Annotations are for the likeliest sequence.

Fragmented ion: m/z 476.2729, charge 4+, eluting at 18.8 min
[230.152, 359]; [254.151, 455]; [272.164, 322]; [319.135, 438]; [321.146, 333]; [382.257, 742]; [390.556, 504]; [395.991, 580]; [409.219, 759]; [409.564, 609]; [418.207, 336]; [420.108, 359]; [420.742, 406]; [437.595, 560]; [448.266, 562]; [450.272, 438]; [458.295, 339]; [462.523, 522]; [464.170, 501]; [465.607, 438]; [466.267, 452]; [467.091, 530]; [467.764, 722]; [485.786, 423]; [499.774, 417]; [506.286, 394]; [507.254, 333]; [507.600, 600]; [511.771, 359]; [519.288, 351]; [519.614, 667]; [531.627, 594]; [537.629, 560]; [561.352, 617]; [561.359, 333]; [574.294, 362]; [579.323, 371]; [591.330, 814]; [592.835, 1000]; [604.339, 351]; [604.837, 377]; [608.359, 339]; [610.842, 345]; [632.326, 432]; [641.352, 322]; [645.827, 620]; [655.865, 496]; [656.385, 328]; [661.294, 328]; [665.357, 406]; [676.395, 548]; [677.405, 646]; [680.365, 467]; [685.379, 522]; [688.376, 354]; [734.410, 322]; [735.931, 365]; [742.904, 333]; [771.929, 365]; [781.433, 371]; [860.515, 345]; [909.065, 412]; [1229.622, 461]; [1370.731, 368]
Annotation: b5 (591.330) | y6 (677.405) | b3-H2O (254.151) | y4 (450.272) | b11-NH3++ (604.837) | b5-NH3 (574.294) | b11-H2O++ (604.339) | y12++ (656.385) | b3 (272.164)
Candidate: GTLRYKGYSKALNGFVK (90%)
Modifications: none | Theoretical neutral mass: 1901.0523 Da | Precursor mass error: +5.3 ppm | Share of listed intensity explained: 14% | Species: Mus musculus

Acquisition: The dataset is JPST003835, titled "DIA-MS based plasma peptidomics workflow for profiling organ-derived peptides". The sample originates from Mus musculus. Recorded for this sample: material: liver; extract: endogenous peptide extract. No protease was added before measurement. Run on timsTOF HT.